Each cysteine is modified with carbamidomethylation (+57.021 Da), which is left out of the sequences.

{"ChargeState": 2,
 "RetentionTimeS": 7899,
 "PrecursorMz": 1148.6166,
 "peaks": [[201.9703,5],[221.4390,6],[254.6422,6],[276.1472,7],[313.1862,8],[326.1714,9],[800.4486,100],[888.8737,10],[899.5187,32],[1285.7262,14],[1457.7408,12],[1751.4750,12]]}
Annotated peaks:
ion	m/z
y7	800.4486
y8 +V	899.5187
b3 +VVN	313.1862
internal PLD	326.1714
Possible peptides:
1. VVNLNGELGDSWIVPLDNLTK | 90%
Modifications: none; Matched intensity: 67%; Bond coverage: 3 of 20; Protein match: Podocalyxin (Podxl, Q9R0M4); Position in protein: 472-492; Order taken from the database: V1-N3, L4-I13, P15-K21

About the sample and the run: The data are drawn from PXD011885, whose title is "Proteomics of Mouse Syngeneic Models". In terms of species, the sample is from Mus musculus. Recorded for this sample: strain: 4T1; tumor type: breast cancer; extract: membrane-enriched fraction. Protease: trypsin. Recorded with HCD fragmentation (instrument: Q Exactive).